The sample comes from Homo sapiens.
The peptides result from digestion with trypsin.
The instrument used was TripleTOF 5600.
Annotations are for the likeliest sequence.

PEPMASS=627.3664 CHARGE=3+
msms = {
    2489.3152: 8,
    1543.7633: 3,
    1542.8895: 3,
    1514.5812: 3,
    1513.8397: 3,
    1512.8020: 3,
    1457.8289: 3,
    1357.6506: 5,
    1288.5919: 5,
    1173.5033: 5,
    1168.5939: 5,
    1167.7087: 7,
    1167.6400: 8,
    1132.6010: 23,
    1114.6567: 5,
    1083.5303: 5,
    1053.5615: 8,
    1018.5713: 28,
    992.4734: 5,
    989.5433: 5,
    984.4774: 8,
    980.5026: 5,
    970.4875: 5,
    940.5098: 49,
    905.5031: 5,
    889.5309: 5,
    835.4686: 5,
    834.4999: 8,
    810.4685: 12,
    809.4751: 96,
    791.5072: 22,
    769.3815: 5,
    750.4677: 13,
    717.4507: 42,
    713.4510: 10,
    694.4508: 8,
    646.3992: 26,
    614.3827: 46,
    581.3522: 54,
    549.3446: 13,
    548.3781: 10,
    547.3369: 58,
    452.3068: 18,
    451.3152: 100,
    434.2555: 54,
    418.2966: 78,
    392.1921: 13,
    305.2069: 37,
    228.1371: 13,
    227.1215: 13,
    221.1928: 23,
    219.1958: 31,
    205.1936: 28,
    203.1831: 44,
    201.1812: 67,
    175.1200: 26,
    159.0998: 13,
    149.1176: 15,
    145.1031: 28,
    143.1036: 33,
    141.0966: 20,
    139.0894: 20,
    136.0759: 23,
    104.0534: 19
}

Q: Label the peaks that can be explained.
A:
451.3152	y1
614.3827	y2
713.4510	y3
418.2966	b1
581.3522	b2
694.4508	b3
809.4751	b4
940.5098	b5
1167.6400	b7
810.4685	y4-NH3
104.0534	imm M
136.0759	imm Y

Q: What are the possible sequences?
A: [iTRAQ8plex]-IYLDMLNVYK[iTRAQ8plex] [99%]

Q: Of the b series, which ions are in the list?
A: b1, b2, b3, b4, b5 and b7.

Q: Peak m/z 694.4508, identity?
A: m/z 694.4508 represents b3, namely the first 3 residues (IYL), charge 1+.

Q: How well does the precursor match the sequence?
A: With a calculated m/z of 627.3652, the error comes to +1.9 ppm.

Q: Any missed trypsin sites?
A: The peptide contains none.